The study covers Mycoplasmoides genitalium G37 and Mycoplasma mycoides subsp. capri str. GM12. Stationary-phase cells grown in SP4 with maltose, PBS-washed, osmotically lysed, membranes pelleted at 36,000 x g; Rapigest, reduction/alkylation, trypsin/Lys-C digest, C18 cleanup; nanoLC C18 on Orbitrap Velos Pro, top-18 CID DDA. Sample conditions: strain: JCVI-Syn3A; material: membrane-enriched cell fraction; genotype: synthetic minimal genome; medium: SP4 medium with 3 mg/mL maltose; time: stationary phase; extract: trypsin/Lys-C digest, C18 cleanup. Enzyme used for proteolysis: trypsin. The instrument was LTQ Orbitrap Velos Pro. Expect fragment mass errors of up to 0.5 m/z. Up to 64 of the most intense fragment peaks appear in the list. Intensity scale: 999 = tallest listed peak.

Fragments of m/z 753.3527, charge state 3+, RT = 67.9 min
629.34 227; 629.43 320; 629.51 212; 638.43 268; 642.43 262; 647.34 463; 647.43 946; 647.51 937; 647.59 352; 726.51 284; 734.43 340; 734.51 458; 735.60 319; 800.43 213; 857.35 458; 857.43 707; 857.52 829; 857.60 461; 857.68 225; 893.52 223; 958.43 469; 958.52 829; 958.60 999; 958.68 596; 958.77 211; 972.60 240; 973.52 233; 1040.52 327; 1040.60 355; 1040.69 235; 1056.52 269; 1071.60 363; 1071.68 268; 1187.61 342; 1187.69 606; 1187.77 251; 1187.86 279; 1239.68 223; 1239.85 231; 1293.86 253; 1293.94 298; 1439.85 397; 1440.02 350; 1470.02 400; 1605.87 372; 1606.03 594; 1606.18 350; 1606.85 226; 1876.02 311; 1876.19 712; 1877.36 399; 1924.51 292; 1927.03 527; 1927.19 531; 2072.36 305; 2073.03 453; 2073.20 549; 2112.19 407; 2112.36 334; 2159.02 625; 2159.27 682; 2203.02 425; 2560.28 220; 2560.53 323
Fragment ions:
* 800.43 = y7
* 857.52 = y8 +G
* 958.60 = y9 +T
* 1071.60 = y10 +L
* 972.60 = y17++
* 2073.20 = y18 +E
* 893.52 = b7
* 1040.60 = b8 +F
* 1187.69 = b9 +F
* 1927.19 = b16
* 2112.19 = b18 +GQ
* 1056.52 = b18++
Best match: (+57.02)-KEQGYETFFLTGSDEHGQK (outside chance); else KE(+57.02)QGYETFFLTGSDEHGQK (outside chance); else K(+57.02)EQGYETFFLTGSDEHGQK (outside chance)
Same sequence; the site is what is uncertain.
Measured neutral mass: 2257.036 Da